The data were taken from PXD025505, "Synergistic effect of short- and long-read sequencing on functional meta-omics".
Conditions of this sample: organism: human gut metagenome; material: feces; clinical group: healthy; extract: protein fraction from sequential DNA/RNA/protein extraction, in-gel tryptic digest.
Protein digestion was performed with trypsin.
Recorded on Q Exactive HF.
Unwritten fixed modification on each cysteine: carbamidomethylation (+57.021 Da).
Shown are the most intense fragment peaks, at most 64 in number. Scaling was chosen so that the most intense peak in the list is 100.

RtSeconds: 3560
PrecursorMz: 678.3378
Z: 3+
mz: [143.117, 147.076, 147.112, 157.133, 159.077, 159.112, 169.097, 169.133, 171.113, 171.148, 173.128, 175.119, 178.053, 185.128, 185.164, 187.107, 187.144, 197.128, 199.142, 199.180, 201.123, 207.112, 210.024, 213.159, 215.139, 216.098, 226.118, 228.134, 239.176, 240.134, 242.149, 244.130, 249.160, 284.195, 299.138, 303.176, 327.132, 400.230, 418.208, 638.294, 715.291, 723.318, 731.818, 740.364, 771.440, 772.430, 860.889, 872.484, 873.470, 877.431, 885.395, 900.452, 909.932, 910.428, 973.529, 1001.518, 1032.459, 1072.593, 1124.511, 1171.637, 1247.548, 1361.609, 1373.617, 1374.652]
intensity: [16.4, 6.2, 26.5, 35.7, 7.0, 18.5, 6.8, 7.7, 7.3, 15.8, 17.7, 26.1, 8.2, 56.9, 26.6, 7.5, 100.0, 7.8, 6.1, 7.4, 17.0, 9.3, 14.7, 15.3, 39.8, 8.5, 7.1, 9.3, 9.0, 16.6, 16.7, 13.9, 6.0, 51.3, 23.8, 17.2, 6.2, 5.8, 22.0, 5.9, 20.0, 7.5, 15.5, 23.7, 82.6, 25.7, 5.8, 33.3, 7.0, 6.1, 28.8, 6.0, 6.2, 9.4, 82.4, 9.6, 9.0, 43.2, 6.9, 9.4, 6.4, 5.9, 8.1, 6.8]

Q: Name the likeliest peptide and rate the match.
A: TIVGSITNTNFGICHDAGR (prob. 90%)

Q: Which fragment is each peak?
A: 175.119 (y1); 187.144 (a2); 197.128 (b2-H2O); 215.139 (b2); 226.118 (internal VGS-H2O); 244.130 (internal VGS); 303.176 (y3); 418.208 (y4); 715.291 (y6); 723.318 (y13-NH3++); 731.818 (y13++); 885.395 (y8); 909.932 (y17++); 910.428 (y17++ isotope); 1001.518 (b10); 1032.459 (y9); 1247.548 (y11); 1361.609 (y12)
Probably mixed in: ALVVTTPEVSAIR (2+), giving 185.128 (b2); 284.195 (b3); 872.484 (y8); 973.529 (y9); 1072.593 (y10)